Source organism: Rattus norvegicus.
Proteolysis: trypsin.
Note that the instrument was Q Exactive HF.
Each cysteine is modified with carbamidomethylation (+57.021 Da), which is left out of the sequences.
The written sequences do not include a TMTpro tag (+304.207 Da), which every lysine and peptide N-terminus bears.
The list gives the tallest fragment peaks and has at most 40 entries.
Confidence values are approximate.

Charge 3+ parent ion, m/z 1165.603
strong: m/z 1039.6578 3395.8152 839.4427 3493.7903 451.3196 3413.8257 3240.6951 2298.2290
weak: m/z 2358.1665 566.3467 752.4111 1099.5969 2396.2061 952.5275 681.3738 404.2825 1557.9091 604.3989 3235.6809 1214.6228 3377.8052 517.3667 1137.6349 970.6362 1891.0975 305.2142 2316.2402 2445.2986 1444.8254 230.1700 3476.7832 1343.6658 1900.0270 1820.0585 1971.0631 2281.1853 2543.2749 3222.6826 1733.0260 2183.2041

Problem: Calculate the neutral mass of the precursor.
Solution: Mass (neutral) 3493.787 Da, computed as (m/z − 1.00728) × 3.

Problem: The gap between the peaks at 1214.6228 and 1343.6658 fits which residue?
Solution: The distance between the peaks is 129.0430, which fits the residue mass of glutamate (E), 129.0426.

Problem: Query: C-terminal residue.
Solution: Lysine, i.e. K.

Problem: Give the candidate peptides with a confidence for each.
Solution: VLSPLRS[Phospho]PPLIGSESAYEDFLSADDK
Match confidence: 0.98
Next best: -

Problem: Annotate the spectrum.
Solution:
- 305.2142: whole tag
- 404.2825: b1
- 451.3196: y1
- 517.3667: b2
- 566.3467: y2
- 604.3989: b3
- 681.3738: y3
- 752.4111: y4
- 839.4427: y5
- 952.5275: y6
- 970.6362: b6
- 1039.6578: b7-H3PO4
- 1099.5969: y7
- 1137.6349: b7
- 1214.6228: y8
- 1343.6658: y9
- 1444.8254: b10
- 1557.9091: b11
- 1733.0260: b14-H3PO4
- 1820.0585: b15-H3PO4
- 1891.0975: b16-H3PO4
- 1900.0270: b15-H2O
- 1971.0631: b16-H2O
- 2183.2041: b18-H3PO4
- 2281.1853: b18
- 2298.2290: b19-H3PO4
- 2358.1665: y19
- 2396.2061: b19
- 2445.2986: b20-H3PO4
- 2543.2749: b20

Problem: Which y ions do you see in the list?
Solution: y1, y2, y3, y4, y5, y6, y7, y8, y9 and y19.

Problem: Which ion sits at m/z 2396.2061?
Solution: Ion b19 is the peak at m/z 2396.2061: the first 19 residues (VLSPLRSPPLIGSESAYED), charge 1+.